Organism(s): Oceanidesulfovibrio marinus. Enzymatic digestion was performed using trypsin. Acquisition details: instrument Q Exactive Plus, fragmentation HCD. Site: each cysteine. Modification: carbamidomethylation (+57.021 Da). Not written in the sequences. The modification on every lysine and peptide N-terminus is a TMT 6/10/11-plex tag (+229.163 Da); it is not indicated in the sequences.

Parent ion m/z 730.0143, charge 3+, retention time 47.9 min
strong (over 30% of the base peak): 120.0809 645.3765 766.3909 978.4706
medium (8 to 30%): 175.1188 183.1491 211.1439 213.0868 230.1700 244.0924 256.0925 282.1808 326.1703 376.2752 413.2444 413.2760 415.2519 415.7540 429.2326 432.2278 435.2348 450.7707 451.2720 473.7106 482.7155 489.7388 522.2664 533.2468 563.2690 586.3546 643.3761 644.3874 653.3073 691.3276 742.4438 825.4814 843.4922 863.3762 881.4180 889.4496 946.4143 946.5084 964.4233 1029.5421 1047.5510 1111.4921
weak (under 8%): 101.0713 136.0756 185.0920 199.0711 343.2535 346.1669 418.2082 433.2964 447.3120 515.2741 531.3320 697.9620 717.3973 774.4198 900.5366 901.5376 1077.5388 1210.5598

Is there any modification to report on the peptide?
No, there is none to report.

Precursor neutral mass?
Taking the proton mass 1.00728 off the m/z and then multiplying by 3 gives 2187.021 Da.

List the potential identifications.
SDMQGDTFVPDLMSPYR
Confidence: firm

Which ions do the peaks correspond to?
120.08 [immonium F] | 978.47 [y8] | 766.39 [y6] | 213.09 [int(PD)] | 964.42 [b7] | 230.17 [whole tag] | 946.41 [b7-H2O] | 691.33 [b4] | 1111.49 [b8] | 863.38 [b6] | 522.27 [y4] | 326.17 [int(PDL)] | 653.31 [y5] | 489.74 [y8 2+] | 563.27 [b3] | 175.12 [y1] | 881.42 [y7] | 432.23 [b2] | 435.23 [y3] | 418.21 [y3-NH3] | 101.07 [immonium Q] | 185.09 [int(SP)] | 1077.54 [y9] | 1210.56 [b9] | 136.08 [immonium Y]

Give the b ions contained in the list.
b2, b3, b4, b6, b7, b8 and b9.

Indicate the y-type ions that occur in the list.
y1, y3, y4, y5, y6, y7, y8 and y9.

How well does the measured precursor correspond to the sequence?
The expected m/z is 730.0133, making the error +1.4 ppm.

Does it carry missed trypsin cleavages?
No missed cleavages.